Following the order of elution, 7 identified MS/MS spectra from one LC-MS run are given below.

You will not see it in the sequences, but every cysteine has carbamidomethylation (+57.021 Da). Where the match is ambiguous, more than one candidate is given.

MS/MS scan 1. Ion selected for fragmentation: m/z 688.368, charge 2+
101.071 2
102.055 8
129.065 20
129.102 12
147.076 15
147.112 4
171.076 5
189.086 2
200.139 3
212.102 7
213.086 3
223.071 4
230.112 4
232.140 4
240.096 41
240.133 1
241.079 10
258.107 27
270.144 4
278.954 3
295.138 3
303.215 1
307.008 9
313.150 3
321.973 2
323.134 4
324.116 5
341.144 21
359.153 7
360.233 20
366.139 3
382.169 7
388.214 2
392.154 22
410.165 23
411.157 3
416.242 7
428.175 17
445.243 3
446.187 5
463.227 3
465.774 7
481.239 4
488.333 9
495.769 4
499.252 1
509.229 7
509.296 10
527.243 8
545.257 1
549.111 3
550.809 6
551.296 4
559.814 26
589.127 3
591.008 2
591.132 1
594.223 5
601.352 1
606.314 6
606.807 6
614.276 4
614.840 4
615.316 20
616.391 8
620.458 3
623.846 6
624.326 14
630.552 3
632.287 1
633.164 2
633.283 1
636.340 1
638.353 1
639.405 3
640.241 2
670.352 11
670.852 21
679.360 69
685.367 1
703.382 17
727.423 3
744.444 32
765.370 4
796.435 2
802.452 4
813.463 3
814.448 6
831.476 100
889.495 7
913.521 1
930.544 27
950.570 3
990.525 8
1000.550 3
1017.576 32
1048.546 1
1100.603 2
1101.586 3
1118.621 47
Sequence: EQTSVSGAQKGRK
How sure: firm, 99%
Mods: none
Formula: C55H98N20O21
Explained intensity: 70%
Bond coverage: 11 of 12
Neutral mass: 1374.721 Da
Order not shown by the fragments: G7-A8
Matched peaks: y1 = 147.112, y2 = 303.215, y3 = 360.233, y4 = 488.333, y5 = 616.391, y7 = 744.444, y8 = 831.476, y8^2 = 416.242, y9 = 930.544, y9^2 = 465.774, y10 = 1017.576, y10^2 = 509.296, y11 = 1118.621, y11^2 = 559.814, y12^2 = 623.846, b2 = 258.107, b3 = 359.153, b4 = 446.187, b5 = 545.257, b6 = 632.287, b12^2 = 615.316, y1-H2O = 129.102, y7-NH3 = 727.423, y8-H2O = 813.463, y8-NH3 = 814.448, y9-NH3 = 913.521, y10-NH3 = 1000.550, y11-H2O = 1100.603, y11-NH3 = 1101.586, y11-H2O^2 = 550.809, y11-NH3^2 = 551.296, y12-H2O^2 = 614.840, b2-H2O = 240.096, b2-NH3 = 241.079, b3-H2O = 341.144, b4-H2O = 428.175, b5-H2O = 527.243, b6-H2O = 614.276, b12-H2O^2 = 606.314, b12-NH3^2 = 606.807, a1 = 102.055, a2 = 230.112, prec-H2O^2 = 679.360, int GA = 129.065, int TS-H2O = 171.076, int TS = 189.086, immonium Q = 101.071

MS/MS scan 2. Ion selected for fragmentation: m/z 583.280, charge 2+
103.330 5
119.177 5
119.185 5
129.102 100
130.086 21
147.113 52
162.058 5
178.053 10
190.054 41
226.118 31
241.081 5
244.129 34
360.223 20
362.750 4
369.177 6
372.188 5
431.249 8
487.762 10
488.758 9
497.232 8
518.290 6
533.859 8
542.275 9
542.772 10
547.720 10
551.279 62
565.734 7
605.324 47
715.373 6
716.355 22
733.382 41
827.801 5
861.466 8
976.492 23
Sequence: [Acetyl]-M[Oxidation]DKQSSAGGVK
How sure: firm, 99%
Mods: acetylation on the N-terminus and oxidation on M1
Formula: C46H80N14O19S
Explained intensity: 82%
Bond coverage: 7 of 10
Neutral mass: 1164.545 Da
Order not shown by the fragments: S6-A7, G8-V10
Matched peaks: y1 = 147.113, y4 = 360.223, y6 = 518.290, y7 = 605.324, y8 = 733.382, y9 = 861.466, y9^2 = 431.249, y10 = 976.492, y10^2 = 488.758, b1 = 190.054, y1-H2O = 129.102, y1-NH3 = 130.086, y8-H2O = 715.373, y8-NH3 = 716.355, b2-CH4SO = 241.081, b3-CH4SO = 369.177, b4-CH4SO = 497.232, a1 = 162.058, prec-CH4SO^2 = 551.279, int DK = 244.129, int DKQ = 372.188

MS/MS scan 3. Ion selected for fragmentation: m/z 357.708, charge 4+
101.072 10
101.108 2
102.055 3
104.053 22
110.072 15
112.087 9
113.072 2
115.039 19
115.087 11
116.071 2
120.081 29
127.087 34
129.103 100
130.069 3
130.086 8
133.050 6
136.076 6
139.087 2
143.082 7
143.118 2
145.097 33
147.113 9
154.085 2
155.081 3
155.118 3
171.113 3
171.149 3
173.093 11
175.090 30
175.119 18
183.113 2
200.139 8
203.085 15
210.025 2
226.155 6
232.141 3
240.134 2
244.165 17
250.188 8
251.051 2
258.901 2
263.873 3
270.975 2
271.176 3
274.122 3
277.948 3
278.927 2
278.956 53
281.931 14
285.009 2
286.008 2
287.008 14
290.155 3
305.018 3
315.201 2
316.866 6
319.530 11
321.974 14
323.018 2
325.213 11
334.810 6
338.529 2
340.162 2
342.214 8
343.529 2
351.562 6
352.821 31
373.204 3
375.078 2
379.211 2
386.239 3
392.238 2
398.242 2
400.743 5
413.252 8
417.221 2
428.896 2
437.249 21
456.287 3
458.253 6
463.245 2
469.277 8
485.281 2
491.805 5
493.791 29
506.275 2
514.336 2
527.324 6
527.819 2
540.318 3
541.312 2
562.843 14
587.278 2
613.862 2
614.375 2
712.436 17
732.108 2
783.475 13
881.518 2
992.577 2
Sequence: TAMAAAKAPTKAAPK
How sure: firm, 99%
Mods: none
Formula: C62H110N18O18S
Explained intensity: 32%
Bond coverage: 12 of 14
Neutral mass: 1426.803 Da
Order not shown by the fragments: T1-A2, P9-T10
Matched peaks: y1 = 147.113, y2 = 244.165, y3 = 315.201, y4 = 386.239, y5 = 514.336, y7 = 712.436, y8 = 783.475, y8^2 = 392.238, y9^2 = 456.287, y10^2 = 491.805, y11^2 = 527.324, y12^2 = 562.843, b2 = 173.093, y1-H2O = 129.103, y1-NH3 = 130.086, y2-H2O = 226.155, b2-H2O = 155.081, a2 = 145.097, immonium K = 101.108, immonium M = 104.053

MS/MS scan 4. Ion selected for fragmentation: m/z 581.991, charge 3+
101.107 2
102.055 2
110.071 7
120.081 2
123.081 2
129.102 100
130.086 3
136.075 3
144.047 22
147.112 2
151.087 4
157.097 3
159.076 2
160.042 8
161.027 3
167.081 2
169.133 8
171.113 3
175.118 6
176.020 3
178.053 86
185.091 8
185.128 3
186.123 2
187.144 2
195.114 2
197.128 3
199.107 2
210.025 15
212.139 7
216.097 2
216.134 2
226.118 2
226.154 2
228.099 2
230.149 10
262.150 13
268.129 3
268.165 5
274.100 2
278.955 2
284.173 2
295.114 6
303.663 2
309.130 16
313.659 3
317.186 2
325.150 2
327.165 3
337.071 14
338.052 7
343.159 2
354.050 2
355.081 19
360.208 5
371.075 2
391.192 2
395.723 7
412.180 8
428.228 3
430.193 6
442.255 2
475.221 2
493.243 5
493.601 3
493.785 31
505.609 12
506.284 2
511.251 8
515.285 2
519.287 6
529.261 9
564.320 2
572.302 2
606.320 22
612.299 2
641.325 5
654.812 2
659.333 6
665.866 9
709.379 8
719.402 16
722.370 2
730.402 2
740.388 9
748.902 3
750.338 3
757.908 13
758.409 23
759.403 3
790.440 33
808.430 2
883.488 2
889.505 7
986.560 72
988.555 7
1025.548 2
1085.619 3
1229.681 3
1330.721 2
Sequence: KTPSTGSVPVALSKESR
How sure: firm, 99%
Mods: none
Formula: C74H130N22O26
Explained intensity: 50%
Bond coverage: 16 of 16
Neutral mass: 1742.951 Da
Order not shown by the fragments: none
Matched peaks: y1 = 175.118, y2 = 262.150, y3 = 391.192, y4 = 519.287, y5 = 606.320, y5^2 = 303.663, y6 = 719.402, y6^2 = 360.208, y7 = 790.440, y7^2 = 395.723, y8 = 889.505, y9 = 986.560, y9^2 = 493.785, y10 = 1085.619, y12 = 1229.681, y13 = 1330.721, y13^2 = 665.866, y14^2 = 709.379, y15^2 = 757.908, y15^3 = 505.609, y16^2 = 808.430, b2 = 230.149, b5 = 515.285, b6 = 572.302, b7 = 659.333, b8 = 758.409, b9^2 = 428.228, b11 = 1025.548, y15-H2O^2 = 748.902, b2-H2O = 212.139, b4-NH3^2 = 199.107, b7-H2O = 641.325, b8-H2O = 740.388, a1 = 101.107, a8 = 730.402, int PS-CO = 157.097, int TG = 159.076, int PS-H2O = 167.081, int VP-CO = 169.133, int VA = 171.113, int PS = 185.091, int AL = 185.128, int VP = 197.128, int SK = 216.134, int PVA = 268.165, int PSTG = 343.159, int PSTGS = 430.193, int PSTGSV = 529.261, immonium E = 102.055

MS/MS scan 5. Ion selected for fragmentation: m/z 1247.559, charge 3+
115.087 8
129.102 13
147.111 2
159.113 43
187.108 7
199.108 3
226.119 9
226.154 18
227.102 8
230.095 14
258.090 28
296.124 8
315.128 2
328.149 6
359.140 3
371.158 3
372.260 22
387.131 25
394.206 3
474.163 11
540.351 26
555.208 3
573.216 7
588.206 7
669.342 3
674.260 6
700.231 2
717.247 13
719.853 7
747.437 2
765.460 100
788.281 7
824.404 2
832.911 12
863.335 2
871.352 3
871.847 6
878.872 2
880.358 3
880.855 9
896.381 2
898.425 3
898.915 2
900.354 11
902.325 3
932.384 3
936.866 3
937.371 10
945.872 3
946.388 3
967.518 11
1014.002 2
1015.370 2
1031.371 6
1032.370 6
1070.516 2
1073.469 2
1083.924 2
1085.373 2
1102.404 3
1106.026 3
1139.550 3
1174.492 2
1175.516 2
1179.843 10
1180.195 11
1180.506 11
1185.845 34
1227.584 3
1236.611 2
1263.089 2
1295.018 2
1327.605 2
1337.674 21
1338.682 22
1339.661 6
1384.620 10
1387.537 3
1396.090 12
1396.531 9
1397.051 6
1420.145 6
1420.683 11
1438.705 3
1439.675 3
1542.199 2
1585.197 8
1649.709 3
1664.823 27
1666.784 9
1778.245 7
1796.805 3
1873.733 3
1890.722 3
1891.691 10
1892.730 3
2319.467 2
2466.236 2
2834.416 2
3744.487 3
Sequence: SVPCESNEANEANEANKTMPETPTGDSDPQPAPKK
How sure: good, 90%
Mods: only the fixed ones
Formula: C152H242N44O62S2
Explained intensity: 51%
Bond coverage: 12 of 34
Neutral mass: 3739.655 Da
Order not shown by the fragments: S1-V2, P3-T18, P20-E21, P23-T24, G25-D26, S27-D28, P29-Q30, P33-K34
Matched peaks: y1 = 147.111, y3 = 372.260, y5 = 540.351, y7 = 765.460, y9 = 967.518, y11 = 1139.550, y13 = 1337.674, y13^2 = 669.342, y14 = 1438.705, y14^2 = 719.853, y16 = 1664.823, y16^2 = 832.911, y17^2 = 898.425, b2 = 187.108, b31^2 = 1649.709, y1-H2O = 129.102, y14-H2O = 1420.683, y16-NH3^2 = 824.404, a2 = 159.113, int NEA = 315.128, int PET = 328.149, int PTGD = 371.158, int PCE = 387.131, int PQPA = 394.206, int PCES = 474.163, int PTGDSD = 573.216, int PCESN = 588.206, int PCESNE = 717.247, y13+i = 1338.682

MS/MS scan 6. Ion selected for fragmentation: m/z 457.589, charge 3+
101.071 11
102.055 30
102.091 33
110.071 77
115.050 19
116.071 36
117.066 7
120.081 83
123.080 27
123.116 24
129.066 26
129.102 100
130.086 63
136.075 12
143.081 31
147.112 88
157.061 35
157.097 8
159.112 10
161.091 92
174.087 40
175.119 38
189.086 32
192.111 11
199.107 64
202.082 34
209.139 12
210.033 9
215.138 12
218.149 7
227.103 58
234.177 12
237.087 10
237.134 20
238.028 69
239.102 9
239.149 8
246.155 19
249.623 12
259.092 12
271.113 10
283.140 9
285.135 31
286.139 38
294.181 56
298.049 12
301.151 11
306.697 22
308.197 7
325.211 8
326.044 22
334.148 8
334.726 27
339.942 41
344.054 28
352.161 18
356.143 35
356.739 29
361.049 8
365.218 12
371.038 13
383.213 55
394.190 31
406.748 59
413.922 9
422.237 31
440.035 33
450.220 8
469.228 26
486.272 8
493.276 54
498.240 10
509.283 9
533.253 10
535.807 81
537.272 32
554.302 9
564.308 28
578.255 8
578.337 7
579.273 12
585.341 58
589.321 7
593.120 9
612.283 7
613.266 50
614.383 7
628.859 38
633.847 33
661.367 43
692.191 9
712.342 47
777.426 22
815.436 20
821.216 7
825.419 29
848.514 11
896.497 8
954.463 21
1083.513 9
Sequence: NSVVRGPPAAGAFK
How sure: firm, 99%
Mods: none
Formula: C61H99N19O17
Explained intensity: 32%
Bond coverage: 12 of 13
Neutral mass: 1369.745 Da
Order not shown by the fragments: G6-P7
Matched peaks: y1 = 147.112, y2 = 294.181, y3 = 365.218, y4 = 422.237, y5 = 493.276, y6 = 564.308, y7 = 661.367, y9 = 815.436, y10^2 = 486.272, y11^2 = 535.807, y12^2 = 585.341, y13^2 = 628.859, b2 = 202.082, b3 = 301.151, y1-H2O = 129.102, y1-NH3 = 130.086, b3-H2O = 283.140, a2 = 174.087, immonium F = 120.081

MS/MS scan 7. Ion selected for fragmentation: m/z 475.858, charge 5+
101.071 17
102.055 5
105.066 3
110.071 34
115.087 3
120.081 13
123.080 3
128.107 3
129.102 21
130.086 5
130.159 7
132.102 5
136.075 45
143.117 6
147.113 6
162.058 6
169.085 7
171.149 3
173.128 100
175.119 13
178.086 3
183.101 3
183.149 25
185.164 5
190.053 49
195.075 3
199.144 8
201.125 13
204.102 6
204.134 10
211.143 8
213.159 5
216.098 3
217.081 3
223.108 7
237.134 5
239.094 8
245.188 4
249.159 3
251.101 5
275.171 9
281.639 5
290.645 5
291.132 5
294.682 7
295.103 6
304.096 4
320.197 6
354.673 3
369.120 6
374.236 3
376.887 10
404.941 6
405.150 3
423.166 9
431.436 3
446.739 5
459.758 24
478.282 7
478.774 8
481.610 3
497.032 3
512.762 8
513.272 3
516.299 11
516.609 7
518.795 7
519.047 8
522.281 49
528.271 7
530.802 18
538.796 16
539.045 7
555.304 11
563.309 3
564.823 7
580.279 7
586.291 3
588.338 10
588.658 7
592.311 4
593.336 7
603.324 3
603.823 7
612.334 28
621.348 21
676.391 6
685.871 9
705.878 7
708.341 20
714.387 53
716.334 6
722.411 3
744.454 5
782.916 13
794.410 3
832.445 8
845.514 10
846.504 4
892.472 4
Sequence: [Acetyl]-M[Oxidation]NPIVVVHGGGAGPISKDRKER
How sure: firm, 99%
Mods: acetylation on the N-terminus and oxidation on M1
Formula: C101H171N33O31S
Explained intensity: 34%
Bond coverage: 13 of 21
Neutral mass: 2374.254 Da
Order not shown by the fragments: P3-I4, G10-A12, S16-D18, R19-E21
Matched peaks: y1 = 175.119, y4^2 = 294.682, y7^2 = 459.758, y8^2 = 516.299, y9^2 = 564.823, y9^3 = 376.887, y10^2 = 593.336, y13^2 = 685.871, y14^2 = 714.387, y15^2 = 782.916, y15^3 = 522.281, y16^2 = 832.445, y16^3 = 555.304, y18^3 = 621.348, b1 = 190.053, b2 = 304.096, y14-NH3^2 = 705.878, b7-NH3 = 794.410, a1 = 162.058, immonium E = 102.055, immonium H = 110.071

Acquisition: Sample origin: Homo sapiens. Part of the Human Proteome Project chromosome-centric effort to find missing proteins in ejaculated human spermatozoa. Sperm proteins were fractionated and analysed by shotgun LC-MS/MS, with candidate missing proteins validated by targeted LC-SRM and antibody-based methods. Sample details: material: ejaculated spermatozoa. Protein cleavage by trypsin. Dissociation method: HCD.